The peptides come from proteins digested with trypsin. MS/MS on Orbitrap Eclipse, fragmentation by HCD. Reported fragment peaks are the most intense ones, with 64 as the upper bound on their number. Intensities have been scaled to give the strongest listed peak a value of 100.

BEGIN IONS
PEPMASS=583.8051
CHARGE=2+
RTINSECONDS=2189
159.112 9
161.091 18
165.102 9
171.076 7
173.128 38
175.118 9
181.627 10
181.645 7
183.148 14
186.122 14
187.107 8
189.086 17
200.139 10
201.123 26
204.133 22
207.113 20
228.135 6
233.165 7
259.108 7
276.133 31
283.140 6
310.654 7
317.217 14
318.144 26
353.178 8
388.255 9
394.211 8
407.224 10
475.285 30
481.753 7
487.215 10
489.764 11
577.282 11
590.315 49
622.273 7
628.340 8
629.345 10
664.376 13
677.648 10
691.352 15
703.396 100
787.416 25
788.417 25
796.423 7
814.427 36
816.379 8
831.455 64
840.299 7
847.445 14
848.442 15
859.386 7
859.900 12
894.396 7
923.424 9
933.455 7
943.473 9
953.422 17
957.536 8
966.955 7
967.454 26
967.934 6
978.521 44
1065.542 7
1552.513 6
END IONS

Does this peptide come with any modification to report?
No reportable modification.

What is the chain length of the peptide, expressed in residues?
11 residues.

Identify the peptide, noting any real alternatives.
TSFQLDSALGK, very high

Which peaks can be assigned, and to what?
161.09 (a2), 171.08 (b2-18), 186.12 (y2-18), 187.11 (y2-17), 189.09 (b2), 204.13 (y2), 276.13 (int FQ), 317.22 (y3), 318.14 (b3-18), 388.26 (y4), 407.22 (y8-18^2), 475.29 (y5), 489.76 (y9^2), 590.32 (y6), 703.40 (y7), 814.43 (y8-17), 831.46 (y8), 978.52 (y9)

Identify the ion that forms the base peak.
m/z 703.396 is assigned as y7, that is, the last 7 residues (LDSALGK), charge 1+.

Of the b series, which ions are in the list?
b2.

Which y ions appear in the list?
y2, y3, y4, y5, y6, y7, y8 and y9.